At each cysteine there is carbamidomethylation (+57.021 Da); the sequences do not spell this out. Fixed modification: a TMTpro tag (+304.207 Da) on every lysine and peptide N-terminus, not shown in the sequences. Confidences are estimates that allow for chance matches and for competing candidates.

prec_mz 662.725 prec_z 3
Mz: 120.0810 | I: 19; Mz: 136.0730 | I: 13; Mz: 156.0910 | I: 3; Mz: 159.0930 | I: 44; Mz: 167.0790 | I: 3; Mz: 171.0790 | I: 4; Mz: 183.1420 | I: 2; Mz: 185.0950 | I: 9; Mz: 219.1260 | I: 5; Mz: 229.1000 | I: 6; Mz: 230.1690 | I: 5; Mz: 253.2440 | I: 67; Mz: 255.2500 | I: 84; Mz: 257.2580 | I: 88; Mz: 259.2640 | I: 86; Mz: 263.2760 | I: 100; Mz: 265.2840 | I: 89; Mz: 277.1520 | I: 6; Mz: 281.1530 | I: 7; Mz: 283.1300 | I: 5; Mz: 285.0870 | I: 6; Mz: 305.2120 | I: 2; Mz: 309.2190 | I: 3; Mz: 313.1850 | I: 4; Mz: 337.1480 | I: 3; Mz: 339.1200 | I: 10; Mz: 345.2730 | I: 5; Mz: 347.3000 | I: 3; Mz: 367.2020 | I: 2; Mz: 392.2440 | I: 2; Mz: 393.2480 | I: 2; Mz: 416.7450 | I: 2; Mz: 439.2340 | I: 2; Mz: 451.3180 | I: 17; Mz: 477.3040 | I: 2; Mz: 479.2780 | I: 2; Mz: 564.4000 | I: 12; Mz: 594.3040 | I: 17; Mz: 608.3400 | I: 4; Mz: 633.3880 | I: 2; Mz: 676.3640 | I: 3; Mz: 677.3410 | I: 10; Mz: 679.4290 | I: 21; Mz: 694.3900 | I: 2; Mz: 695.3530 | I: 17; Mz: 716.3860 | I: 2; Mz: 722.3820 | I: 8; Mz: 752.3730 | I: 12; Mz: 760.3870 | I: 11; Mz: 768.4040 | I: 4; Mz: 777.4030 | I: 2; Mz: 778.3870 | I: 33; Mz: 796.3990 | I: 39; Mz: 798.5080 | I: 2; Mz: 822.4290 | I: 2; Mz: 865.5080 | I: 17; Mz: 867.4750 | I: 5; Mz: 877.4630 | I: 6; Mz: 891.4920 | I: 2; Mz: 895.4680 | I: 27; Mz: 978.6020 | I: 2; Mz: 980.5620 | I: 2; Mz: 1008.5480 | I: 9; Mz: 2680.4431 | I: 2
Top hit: SSDTTVLIWDLK 90%
Monoisotopic mass: 1985.1330 Da
Explained intensity: 29%
Bonds covered: 11 of 11
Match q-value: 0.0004
Precursor neutral mass: 1985.153 Da
Cleavage: one end was not made by the enzyme
Residues whose order the peaks leave open: none
Ions assigned:
Mz: 120.0810 | I: 19 | annotation: unknown; Mz: 136.0730 | I: 13 | annotation: unknown; Mz: 156.0910 | I: 3 | annotation: unknown; Mz: 159.0930 | I: 44 | annotation: imm(W); Mz: 167.0790 | I: 3 | annotation: unknown; Mz: 171.0790 | I: 4 | annotation: unknown; Mz: 183.1420 | I: 2 | annotation: unknown; Mz: 185.0950 | I: 9 | annotation: unknown; Mz: 219.1260 | I: 5 | annotation: unknown; Mz: 229.1000 | I: 6 | annotation: unknown; Mz: 230.1690 | I: 5 | annotation: unknown; Mz: 253.2440 | I: 67 | annotation: unknown; Mz: 255.2500 | I: 84 | annotation: unknown; Mz: 257.2580 | I: 88 | annotation: unknown; Mz: 259.2640 | I: 86 | annotation: unknown; Mz: 263.2760 | I: 100 | annotation: unknown; Mz: 265.2840 | I: 89 | annotation: unknown; Mz: 277.1520 | I: 6 | annotation: unknown; Mz: 281.1530 | I: 7 | annotation: unknown; Mz: 283.1300 | I: 5 | annotation: unknown; Mz: 285.0870 | I: 6 | annotation: unknown; Mz: 305.2120 | I: 2 | annotation: cleaved tag; Mz: 309.2190 | I: 3 | annotation: unknown; Mz: 313.1850 | I: 4 | annotation: unknown; Mz: 337.1480 | I: 3 | annotation: unknown; Mz: 339.1200 | I: 10 | annotation: unknown; Mz: 345.2730 | I: 5 | annotation: unknown; Mz: 347.3000 | I: 3 | annotation: unknown; Mz: 367.2020 | I: 2 | annotation: unknown; Mz: 392.2440 | I: 2 | annotation: b1; Mz: 393.2480 | I: 2 | annotation: unknown; Mz: 416.7450 | I: 2 | annotation: unknown; Mz: 439.2340 | I: 2 | annotation: unknown; Mz: 451.3180 | I: 17 | annotation: y1; Mz: 477.3040 | I: 2 | annotation: unknown; Mz: 479.2780 | I: 2 | annotation: b2; Mz: 564.4000 | I: 12 | annotation: y2; Mz: 594.3040 | I: 17 | annotation: b3; Mz: 608.3400 | I: 4 | annotation: unknown; Mz: 633.3880 | I: 2 | annotation: unknown; Mz: 676.3640 | I: 3 | annotation: unknown; Mz: 677.3410 | I: 10 | annotation: b4-H2O; Mz: 679.4290 | I: 21 | annotation: y3; Mz: 694.3900 | I: 2 | annotation: unknown; Mz: 695.3530 | I: 17 | annotation: b4; Mz: 716.3860 | I: 2 | annotation: unknown; Mz: 722.3820 | I: 8 | annotation: unknown; Mz: 752.3730 | I: 12 | annotation: unknown; Mz: 760.3870 | I: 11 | annotation: unknown; Mz: 768.4040 | I: 4 | annotation: a5; Mz: 777.4030 | I: 2 | annotation: unknown; Mz: 778.3870 | I: 33 | annotation: b5-H2O; Mz: 796.3990 | I: 39 | annotation: b5; Mz: 798.5080 | I: 2 | annotation: unknown; Mz: 822.4290 | I: 2 | annotation: unknown; Mz: 865.5080 | I: 17 | annotation: y4; Mz: 867.4750 | I: 5 | annotation: a6; Mz: 877.4630 | I: 6 | annotation: b6-H2O; Mz: 891.4920 | I: 2 | annotation: unknown; Mz: 895.4680 | I: 27 | annotation: b6; Mz: 978.6020 | I: 2 | annotation: y5; Mz: 980.5620 | I: 2 | annotation: a7; Mz: 1008.5480 | I: 9 | annotation: b7; Mz: 2680.4431 | I: 2 | annotation: unknown

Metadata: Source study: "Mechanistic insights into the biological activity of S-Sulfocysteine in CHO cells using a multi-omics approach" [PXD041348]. The sample analysed here came from Cricetulus griseus. Sample conditions: run type: fraction series; strain: CHO-K1 GS; material: cells; extract: tryptic peptides, high pH reversed-phase fraction; fraction: fraction 3. The digestion used trypsin. Instrument for these spectra: timsTOF Pro.